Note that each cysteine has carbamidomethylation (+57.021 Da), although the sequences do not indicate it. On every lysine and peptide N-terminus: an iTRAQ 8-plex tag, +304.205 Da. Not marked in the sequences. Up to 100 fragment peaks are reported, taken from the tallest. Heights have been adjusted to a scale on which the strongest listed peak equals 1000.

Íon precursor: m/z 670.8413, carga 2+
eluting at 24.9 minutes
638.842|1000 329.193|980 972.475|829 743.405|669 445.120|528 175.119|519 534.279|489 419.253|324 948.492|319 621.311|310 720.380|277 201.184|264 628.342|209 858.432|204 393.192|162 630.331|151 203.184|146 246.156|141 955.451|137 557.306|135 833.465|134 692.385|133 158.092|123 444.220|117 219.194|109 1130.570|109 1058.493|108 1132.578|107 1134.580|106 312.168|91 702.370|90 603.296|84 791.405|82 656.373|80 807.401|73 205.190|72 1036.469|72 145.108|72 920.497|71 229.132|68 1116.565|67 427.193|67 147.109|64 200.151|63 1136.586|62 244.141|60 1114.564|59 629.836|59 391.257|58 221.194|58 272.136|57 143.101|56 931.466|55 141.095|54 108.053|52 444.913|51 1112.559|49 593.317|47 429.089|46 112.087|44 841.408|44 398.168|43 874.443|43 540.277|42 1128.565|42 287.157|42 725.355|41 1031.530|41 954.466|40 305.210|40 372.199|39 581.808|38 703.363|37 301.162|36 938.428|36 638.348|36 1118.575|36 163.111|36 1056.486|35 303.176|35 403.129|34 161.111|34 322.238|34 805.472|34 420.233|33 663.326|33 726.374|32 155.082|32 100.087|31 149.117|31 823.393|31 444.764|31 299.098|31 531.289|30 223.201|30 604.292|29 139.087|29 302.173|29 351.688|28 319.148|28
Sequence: NDSVLDM[Oxidation]AR
Conf.: very high
PTMs: oxidation on M7
Chemical formula: C47[13C]7H93N16[15N]O20S
Share of listed intensity explained: 57%
Bond coverage: 8 of 8
Peak assignments: 175.12 = y1, 246.16 = y2, 393.19 = y3, 807.40 = y7, 419.25 = b1, 534.28 = b2, 621.31 = b3, 720.38 = b4, 833.47 = b5, 948.49 = b6, 158.09 = y1-NH3, 229.13 = y2-NH3, 329.19 = y3-CH4SO, 444.22 = y4-CH4SO, 557.31 = y5-CH4SO, 656.37 = y6-CH4SO, 351.69 = y6-H2O 2+, 743.41 = y7-CH4SO, 858.43 = y8-CH4SO, 603.30 = b3-H2O, 604.29 = b3-NH3, 702.37 = b4-H2O, 703.36 = b4-NH3, 931.47 = b6-NH3, 1031.53 = b7-CH4SO, 391.26 = a1, 593.32 = a3, 692.39 = a4, 805.47 = a5, 920.50 = a6, 638.84 = p-CH4SO 2+, 112.09 = imm R-NH3, 305.21 = whole tag

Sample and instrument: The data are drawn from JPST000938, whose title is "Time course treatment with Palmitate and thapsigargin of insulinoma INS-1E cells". The biological material was derived from Rattus rattus. Sample conditions: material: INS-1E insulinoma cells; strain: INS-1E. enzyme=trypsin. The spectra come from LTQ Orbitrap Velos, and fragmentation was by HCD.